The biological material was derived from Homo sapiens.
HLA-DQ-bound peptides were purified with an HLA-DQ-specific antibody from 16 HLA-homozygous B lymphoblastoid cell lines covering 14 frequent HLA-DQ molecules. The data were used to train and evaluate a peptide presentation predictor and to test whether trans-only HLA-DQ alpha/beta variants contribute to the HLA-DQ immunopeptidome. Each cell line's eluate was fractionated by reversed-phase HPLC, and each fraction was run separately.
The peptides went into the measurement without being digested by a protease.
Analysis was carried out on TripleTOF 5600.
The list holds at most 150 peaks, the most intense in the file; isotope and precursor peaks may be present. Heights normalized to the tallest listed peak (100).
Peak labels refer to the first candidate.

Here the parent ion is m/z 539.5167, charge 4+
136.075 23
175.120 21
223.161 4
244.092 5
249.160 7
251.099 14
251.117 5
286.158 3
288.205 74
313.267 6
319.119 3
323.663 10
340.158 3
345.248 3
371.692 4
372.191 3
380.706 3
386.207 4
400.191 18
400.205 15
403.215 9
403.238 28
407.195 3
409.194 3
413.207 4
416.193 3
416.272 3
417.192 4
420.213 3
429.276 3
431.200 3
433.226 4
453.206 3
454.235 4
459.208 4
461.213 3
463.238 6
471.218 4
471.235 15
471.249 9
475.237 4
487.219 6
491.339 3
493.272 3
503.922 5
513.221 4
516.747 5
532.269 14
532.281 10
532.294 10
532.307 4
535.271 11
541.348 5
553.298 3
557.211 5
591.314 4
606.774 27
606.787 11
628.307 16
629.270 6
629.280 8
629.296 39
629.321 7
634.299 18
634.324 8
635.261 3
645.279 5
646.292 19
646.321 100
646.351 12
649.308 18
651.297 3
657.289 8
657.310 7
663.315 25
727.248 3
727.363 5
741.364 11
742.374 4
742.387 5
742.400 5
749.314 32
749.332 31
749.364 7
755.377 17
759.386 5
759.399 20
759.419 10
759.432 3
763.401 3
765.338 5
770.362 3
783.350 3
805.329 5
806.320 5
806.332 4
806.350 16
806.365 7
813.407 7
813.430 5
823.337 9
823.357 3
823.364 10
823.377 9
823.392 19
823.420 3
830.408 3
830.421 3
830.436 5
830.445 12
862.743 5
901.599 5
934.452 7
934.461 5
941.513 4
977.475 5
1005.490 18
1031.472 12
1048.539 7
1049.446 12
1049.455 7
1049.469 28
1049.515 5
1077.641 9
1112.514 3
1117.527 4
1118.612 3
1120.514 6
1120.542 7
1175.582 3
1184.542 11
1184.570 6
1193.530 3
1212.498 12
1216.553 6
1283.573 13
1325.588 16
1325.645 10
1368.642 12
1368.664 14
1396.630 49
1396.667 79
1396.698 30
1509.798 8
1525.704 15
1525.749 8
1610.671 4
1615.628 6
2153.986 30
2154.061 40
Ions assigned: 136.075: imm(Y) | 175.120: y(1) | 288.205: y(2) | 323.663: y(5)++ | 371.692: y(6)-NH3++ | 372.191: y(6)-NH3++ 13C | 386.207: y(3)-NH3 | 400.191: b(3) | 403.238: y(3) | 407.195: internal-KDY | 459.208: b(8)-NH3++ | 471.235: b(4) | 503.922: b(13)+++ | 532.269: y(4) | 535.271: prec-NH3++++ | 606.774: b(10)++ | 628.307: y(5)-H2O | 629.296: y(5)-NH3 | 634.299: b(5) | 646.321: y(5) | 663.315: b(11)++ | 742.387: y(6)-NH3 | 749.314: b(6) | 755.377: b(13)++ | 759.399: y(6) | 806.350: b(7) | 813.407: y(7)-NH3 | 830.436: y(7) | 934.452: b(8) | 1031.472: b(9)-H2O | 1049.469: b(9) | 1325.645: b(11) | 1368.664: a(12) | 1396.667: b(12)
Best match: RQDAYDGKDYIALNEDLR, probability 99%
Chemical formula: C92H143N27O33
Calculated monoisotopic mass: 2154.0342 Da
Precursor mass error: +1.6 ppm
Intensity explained: 44%
Cleavages seen: 15 of 17
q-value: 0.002
Protein: HLA class I histocompatibility antigen, A alpha chain (HLA-A, P04439)
Position in protein: 138-155
Species: Homo sapiens